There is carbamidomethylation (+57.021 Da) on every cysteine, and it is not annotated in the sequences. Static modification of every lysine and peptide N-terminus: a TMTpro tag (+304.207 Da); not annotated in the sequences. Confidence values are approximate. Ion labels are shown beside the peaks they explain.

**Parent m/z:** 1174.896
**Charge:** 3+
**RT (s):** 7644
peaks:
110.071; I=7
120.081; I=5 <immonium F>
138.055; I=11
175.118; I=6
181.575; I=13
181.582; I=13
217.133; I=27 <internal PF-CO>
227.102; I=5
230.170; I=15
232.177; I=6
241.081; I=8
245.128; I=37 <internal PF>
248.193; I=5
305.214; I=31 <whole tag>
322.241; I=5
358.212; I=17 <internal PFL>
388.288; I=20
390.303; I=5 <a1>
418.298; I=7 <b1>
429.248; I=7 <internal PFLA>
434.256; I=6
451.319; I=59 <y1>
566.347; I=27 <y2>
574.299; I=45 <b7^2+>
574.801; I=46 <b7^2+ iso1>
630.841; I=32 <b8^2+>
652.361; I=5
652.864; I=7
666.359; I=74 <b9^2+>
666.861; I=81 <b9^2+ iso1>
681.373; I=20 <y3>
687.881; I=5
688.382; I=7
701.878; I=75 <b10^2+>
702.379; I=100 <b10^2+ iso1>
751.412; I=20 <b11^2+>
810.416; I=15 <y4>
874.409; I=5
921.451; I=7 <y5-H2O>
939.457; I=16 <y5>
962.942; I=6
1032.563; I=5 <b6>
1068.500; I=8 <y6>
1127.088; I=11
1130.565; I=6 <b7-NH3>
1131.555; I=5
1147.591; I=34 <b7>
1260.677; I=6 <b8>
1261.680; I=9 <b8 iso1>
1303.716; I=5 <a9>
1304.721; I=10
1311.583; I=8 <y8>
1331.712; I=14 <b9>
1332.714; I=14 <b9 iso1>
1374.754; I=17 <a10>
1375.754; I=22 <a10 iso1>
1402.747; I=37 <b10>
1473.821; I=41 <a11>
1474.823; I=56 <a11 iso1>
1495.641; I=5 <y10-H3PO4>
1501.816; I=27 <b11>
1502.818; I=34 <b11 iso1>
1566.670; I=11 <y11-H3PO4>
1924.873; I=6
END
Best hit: IRAEEEDLAAVPFLAS(+79.97)DNEEEEDDK
Certainty: confident, 99%
Formula: C135[13C]14H235N32[15N]4O59P
Matched intensity: 86%

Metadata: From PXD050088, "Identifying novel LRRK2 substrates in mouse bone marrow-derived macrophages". Species sampled: Mus musculus. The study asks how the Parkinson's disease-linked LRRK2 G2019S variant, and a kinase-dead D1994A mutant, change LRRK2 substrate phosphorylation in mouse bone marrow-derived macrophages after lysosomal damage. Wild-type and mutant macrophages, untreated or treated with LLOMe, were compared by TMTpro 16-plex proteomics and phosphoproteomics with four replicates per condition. Recorded for this sample: material: bone marrow-derived macrophages. The protein sample was treated with trypsin for digestion. Fragmentation was carried out by HCD, with Orbitrap Eclipse as the instrument.